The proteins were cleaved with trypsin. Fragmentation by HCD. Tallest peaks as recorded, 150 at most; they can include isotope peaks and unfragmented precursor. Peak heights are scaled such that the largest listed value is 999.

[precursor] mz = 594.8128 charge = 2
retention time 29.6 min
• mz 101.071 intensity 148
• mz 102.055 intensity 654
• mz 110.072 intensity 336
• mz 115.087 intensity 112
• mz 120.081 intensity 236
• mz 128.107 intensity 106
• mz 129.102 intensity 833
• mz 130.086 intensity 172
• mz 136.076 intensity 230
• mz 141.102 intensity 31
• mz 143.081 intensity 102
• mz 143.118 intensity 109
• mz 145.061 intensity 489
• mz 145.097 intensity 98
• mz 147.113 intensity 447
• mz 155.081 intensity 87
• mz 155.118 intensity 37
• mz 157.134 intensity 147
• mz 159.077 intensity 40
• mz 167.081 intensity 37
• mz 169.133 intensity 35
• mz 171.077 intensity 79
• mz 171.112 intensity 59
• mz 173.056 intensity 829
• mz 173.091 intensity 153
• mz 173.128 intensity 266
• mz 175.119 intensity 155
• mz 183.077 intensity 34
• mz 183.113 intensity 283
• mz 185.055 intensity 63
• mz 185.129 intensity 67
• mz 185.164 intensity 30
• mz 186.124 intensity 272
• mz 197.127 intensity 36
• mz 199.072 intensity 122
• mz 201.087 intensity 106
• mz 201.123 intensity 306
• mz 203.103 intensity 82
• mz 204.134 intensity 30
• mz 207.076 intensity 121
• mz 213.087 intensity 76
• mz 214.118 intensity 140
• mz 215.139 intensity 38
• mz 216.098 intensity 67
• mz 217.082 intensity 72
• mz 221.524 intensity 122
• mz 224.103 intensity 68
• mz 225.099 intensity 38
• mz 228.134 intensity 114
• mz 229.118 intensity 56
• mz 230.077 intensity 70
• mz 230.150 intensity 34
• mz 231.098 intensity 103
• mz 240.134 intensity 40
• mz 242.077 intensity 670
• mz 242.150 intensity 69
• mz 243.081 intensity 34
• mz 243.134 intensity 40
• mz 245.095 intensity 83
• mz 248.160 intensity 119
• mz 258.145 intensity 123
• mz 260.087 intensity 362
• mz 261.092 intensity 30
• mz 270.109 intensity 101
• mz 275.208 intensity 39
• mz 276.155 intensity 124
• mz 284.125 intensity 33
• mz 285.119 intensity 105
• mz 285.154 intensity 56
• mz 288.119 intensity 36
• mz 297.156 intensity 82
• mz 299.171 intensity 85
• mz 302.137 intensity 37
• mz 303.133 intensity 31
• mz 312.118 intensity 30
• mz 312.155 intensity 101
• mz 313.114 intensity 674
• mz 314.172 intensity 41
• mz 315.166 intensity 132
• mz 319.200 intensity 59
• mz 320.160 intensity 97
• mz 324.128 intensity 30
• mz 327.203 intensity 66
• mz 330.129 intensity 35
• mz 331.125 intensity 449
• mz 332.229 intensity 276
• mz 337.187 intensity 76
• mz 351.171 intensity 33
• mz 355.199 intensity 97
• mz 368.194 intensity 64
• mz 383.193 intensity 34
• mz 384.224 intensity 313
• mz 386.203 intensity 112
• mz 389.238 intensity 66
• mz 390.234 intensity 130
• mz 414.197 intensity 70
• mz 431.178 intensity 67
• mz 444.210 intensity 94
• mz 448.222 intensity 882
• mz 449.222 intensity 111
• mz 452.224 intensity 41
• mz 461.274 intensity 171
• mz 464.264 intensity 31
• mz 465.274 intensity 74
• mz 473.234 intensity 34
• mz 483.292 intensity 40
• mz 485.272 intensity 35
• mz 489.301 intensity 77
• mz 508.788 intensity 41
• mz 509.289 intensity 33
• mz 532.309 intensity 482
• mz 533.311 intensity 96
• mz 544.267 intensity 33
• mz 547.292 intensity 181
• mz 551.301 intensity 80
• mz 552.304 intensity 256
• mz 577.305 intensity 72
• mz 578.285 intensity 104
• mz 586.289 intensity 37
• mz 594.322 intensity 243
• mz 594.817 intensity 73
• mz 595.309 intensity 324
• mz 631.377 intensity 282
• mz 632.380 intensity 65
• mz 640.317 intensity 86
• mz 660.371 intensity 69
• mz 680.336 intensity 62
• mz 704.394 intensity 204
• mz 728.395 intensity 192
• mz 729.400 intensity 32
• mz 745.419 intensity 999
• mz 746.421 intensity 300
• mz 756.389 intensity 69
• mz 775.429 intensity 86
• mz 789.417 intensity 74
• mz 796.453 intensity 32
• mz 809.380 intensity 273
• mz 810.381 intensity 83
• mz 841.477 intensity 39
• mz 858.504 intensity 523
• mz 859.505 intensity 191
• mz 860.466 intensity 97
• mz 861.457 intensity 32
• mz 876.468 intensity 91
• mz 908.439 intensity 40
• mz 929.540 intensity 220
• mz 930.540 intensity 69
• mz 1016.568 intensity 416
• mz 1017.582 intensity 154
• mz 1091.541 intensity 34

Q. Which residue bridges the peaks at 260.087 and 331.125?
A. Observed 71.038, residue mass 71.037, matched to alanine (A).

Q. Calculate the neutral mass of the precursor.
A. It is 1187.611 Da, since (m/z − 1.00728) × 2 gives that value.

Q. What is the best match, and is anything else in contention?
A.
  [Carbamyl]-ESAINVAEGKK: confident

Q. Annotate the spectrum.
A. y1 = 147.113; y2 = 275.208; y3 = 332.229; y4 = 461.274; y5 = 532.309; y6 = 631.377; y7 = 745.419; y8 = 858.504; y9 = 929.540; y9 2+ = 465.274; y10 = 1016.568; y10 2+ = 508.788; b1 = 173.056; b2 = 260.087; b3 = 331.125; b4 = 444.210; y1-H2O = 129.102; y1-NH3 = 130.086; y5-NH3 2+ = 258.145; y7-NH3 = 728.395; y8-NH3 = 841.477; b2-H2O = 242.077; b3-H2O = 313.114; a1 = 145.061; a3 = 303.133; p 2+ = 594.817; internal VA-CO = 143.118; internal AI-CO = 157.134; internal SA = 159.077; internal VA = 171.112; internal AE-CO = 173.091; internal AE-H2O = 183.077; internal AI = 185.129; internal GK = 186.124; internal AE = 201.087; internal NV = 214.118; internal IN = 228.134; internal NVA = 285.154; internal EGK-H2O = 297.156; internal AIN = 299.171; internal EGK = 315.166; internal INV = 327.203; internal SAIN = 386.203; internal NVAE = 414.197; imm(E) = 102.055; b2-H2O 13C = 243.081; b2 13C = 261.092; y10 2+ 13C = 509.289; y5 13C = 533.311; y6 13C = 632.380; y7-NH3 13C = 729.400; y7 13C = 746.421; y8 13C = 859.505; y9 13C = 930.540

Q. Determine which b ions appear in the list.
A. b1, b2, b3 and b4.

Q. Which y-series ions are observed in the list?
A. y1, y2, y3, y4, y5, y6, y7, y8, y9 and y10.

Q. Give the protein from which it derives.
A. Stomatin-like protein 2, mitochondrial (STOML2, Q9UJZ1), residues 212 to 222.